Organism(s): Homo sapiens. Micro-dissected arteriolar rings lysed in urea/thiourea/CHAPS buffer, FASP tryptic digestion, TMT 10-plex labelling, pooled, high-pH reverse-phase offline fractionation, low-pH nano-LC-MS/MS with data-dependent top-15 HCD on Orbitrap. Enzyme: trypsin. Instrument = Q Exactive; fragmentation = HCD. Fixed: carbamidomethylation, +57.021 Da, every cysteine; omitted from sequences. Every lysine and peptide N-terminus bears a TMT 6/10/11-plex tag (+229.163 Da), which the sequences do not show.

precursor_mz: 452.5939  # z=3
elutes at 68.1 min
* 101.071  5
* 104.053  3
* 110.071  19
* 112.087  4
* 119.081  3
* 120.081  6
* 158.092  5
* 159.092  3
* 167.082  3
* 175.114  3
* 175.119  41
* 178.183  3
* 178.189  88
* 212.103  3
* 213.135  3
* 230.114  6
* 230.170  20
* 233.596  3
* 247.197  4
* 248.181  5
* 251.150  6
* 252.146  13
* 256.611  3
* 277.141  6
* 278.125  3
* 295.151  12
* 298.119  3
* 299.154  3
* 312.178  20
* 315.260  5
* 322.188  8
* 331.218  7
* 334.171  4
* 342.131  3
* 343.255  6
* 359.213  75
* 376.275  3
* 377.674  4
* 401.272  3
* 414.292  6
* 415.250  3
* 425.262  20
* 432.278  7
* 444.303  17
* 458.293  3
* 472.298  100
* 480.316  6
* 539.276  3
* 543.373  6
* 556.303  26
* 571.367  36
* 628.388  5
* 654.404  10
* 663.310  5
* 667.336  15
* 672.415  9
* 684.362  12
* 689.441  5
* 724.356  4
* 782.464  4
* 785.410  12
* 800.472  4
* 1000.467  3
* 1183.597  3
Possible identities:
  ELVTQMIHR, confident
Error: +0.3 ppm
Explained intensity: 69%
Bond coverage: 8 of 8
Species: Homo sapiens
Ions assigned: 472.298 = b2+, 359.213 = b1+, 175.119 = y1+, 571.367 = b3+, 556.303 = y4+, 230.170 = whole tag, 312.178 = y2+, 425.262 = y3+, 110.071 = imm(H), 444.303 = a2+, 667.336 = y5-NH3+, 785.410 = y6+, 295.151 = y2-NH3+, 684.362 = y5+, 654.404 = b4-H2O+, 672.415 = b4+, 331.218 = a1+, 230.114 = internal TQ, 251.150 = internal IH, 543.373 = a3+, 158.092 = y1-NH3+, 101.071 = imm(Q), 334.171 = y5-NH3++, 112.087 = imm(R-NH3), 800.472 = b5+, 782.464 = b5-H2O+, 212.103 = internal TQ-H2O, 104.053 = imm(M), 539.276 = y4-NH3+, 213.135 = y3++